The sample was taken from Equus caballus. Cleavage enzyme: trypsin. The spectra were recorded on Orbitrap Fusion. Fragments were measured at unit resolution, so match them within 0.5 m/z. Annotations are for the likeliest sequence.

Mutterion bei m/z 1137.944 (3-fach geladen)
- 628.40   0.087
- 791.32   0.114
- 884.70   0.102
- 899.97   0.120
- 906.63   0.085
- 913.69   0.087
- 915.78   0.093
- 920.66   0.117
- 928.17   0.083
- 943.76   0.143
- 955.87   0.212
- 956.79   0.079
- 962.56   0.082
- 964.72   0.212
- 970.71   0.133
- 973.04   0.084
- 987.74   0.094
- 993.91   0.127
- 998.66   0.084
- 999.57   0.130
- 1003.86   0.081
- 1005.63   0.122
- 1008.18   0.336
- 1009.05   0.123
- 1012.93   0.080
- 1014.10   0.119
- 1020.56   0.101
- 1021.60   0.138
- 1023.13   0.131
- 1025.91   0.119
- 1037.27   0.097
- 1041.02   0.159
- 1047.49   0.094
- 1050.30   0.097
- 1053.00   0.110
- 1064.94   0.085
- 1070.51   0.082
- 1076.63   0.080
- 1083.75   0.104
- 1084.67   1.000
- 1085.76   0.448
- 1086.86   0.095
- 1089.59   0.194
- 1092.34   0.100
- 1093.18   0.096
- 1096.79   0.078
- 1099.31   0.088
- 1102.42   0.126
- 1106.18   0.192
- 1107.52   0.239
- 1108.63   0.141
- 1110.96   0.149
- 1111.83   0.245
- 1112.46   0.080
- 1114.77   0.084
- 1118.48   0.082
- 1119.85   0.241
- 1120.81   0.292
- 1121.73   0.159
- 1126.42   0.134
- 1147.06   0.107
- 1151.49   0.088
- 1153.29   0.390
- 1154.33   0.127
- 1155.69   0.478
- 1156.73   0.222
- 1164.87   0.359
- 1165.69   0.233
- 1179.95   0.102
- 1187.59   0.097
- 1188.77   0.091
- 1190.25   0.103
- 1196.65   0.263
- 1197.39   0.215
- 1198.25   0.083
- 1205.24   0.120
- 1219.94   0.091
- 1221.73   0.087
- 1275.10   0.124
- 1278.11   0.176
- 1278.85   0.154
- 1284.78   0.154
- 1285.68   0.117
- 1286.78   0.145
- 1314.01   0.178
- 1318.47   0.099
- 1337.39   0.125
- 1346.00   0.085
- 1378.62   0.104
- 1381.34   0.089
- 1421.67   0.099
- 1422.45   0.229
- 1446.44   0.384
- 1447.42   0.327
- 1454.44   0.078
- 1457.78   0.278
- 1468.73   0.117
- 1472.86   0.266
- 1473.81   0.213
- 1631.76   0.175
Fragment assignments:
m/z 987.74: y9
m/z 1084.67: y10
m/z 1155.69: y11
m/z 1284.78: y12
m/z 1472.86: y14
m/z 955.87: y18^2+
m/z 1153.29: y22^2+
m/z 1196.65: y23^2+
m/z 1314.01: y25^2+
m/z 1020.56: b10
m/z 1107.52: b11
m/z 1014.10: b20^2+
m/z 1164.87: b23^2+
m/z 1318.47: b26^2+
m/z 1085.76: y10 isotope
m/z 1108.63: b11 isotope
m/z 1156.73: y11 isotope
m/z 1285.68: y12 isotope
m/z 1473.81: y14 isotope
First choice: LAGAWASEAYSPQGLKPLVSTEAPPIIFATPTK, probability 99%
Elemental formula: C159H247N37O46
Cleavages seen: 11 of 32
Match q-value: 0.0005
Observed mass: 3410.810 Da